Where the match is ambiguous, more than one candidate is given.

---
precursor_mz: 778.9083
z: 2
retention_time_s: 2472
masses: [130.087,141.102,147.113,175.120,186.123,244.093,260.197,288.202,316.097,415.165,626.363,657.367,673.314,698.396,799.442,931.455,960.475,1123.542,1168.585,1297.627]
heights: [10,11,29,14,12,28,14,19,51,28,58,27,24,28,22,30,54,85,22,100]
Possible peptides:
1. (+57.02)-GELLRPSPTC(+57.02)EIK | 0.35
Neutral mass: 1555.802 Da
Peak assignments:
130.087: y(1)-17
147.113: y(1)
244.093: b(2)
260.197: y(2)
626.363: b(5)
657.367: y(11)^2
931.455: y(8)
1168.585: b(10)
1297.627: b(11)

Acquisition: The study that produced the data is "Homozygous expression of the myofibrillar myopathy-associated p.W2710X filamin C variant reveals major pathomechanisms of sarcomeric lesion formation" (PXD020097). The material is from Mus musculus. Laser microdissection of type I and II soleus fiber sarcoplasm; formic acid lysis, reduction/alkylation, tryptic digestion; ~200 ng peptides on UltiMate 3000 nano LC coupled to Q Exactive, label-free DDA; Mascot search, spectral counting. Sample conditions: material: soleus muscle fiber sarcoplasm, laser-microdissected; extract: tryptic digest. The proteins were cleaved with trypsin. The experiment used Q Exactive as its mass spectrometer.